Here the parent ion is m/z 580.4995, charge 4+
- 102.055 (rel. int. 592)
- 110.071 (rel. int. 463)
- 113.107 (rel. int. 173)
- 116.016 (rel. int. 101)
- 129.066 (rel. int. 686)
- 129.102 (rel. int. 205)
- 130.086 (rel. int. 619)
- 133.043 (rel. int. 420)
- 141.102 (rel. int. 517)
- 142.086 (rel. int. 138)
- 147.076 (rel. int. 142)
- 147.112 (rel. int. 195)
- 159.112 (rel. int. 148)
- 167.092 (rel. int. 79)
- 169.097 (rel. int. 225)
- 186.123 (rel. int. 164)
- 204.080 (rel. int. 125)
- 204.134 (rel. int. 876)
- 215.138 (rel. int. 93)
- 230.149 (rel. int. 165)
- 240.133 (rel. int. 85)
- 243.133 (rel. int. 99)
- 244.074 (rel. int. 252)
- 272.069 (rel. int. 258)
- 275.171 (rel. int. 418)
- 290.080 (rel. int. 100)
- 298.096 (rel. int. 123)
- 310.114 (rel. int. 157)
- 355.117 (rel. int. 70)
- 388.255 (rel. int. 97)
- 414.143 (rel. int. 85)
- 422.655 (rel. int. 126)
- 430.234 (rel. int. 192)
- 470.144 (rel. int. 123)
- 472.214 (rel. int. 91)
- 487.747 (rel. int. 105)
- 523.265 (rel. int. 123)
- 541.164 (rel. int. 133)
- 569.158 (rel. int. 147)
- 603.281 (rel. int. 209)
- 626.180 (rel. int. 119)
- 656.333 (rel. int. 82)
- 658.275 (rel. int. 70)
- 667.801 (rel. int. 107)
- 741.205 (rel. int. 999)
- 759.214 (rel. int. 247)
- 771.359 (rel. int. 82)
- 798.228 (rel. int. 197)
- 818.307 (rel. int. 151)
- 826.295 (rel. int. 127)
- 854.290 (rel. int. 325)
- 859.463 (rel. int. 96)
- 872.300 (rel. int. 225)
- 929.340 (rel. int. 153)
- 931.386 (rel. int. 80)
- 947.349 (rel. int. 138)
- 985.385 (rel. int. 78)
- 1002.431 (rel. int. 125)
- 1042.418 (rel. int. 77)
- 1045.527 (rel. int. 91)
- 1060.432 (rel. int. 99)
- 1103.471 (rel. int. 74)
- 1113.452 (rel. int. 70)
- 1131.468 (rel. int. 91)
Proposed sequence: unknown
Neutral mass: 2317.969 Da

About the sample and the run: The sample was prepared from Rattus norvegicus. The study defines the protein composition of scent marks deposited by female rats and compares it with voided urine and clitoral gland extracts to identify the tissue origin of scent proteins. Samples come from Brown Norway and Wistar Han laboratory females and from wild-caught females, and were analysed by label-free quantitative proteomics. Sample details: method: nanoLC-MS/MS, data-dependent acquisition, label-free. Enzyme used for proteolysis: trypsin.